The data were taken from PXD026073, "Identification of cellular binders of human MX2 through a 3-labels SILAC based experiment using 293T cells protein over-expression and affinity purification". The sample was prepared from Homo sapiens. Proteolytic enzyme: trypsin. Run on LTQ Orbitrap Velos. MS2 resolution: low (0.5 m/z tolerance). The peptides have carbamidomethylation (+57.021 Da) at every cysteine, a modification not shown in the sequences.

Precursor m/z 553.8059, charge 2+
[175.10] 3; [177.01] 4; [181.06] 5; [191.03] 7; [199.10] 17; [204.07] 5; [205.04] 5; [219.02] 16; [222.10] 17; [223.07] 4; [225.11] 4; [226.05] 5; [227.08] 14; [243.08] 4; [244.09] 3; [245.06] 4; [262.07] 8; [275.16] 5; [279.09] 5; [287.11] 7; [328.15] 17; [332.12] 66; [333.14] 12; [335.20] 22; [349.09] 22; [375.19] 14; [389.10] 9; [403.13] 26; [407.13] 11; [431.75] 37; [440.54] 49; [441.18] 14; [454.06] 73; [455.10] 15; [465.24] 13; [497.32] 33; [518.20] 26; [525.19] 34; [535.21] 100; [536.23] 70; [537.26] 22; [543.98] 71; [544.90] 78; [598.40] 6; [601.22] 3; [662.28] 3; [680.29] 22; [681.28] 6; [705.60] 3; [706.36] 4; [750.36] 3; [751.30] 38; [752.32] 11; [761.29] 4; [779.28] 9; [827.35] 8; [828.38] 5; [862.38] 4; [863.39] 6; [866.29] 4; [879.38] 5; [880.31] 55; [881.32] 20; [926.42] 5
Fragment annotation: y1 = 181.06 | a2 = 199.10 | b2 = 227.08 | y2 or a3 = 328.15 | y7++ = 440.54 | y3 = 465.24 | y8++ = 497.32 | p-H2O++ = 544.90 | y5-H2O = 662.28 | y5 = 680.29 | y5 isotope = 681.28 | y6 = 751.30 | y6 isotope = 752.32 | b7-H2O = 761.29 | b7 = 779.28 | y7-H2O = 862.38 | y7-NH3 = 863.39 | y7 = 880.31 | y7 isotope = 881.32 | b8 = 926.42
Interpretation: LLEAQSHFR(+6)
Chance of being right: 0.99
Calculated monoisotopic mass: 1105.5976 Da; Precursor mass error: -0.3 ppm; Explained intensity: 34%; Backbone bonds with an ion: 7 of 8; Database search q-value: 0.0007; Protein match: Spectrin alpha chain, non-erythrocytic 1 (SPTAN1, Q13813); Observed mass: 1105.597 Da; Order not fixed by the main ion series: Q5-S6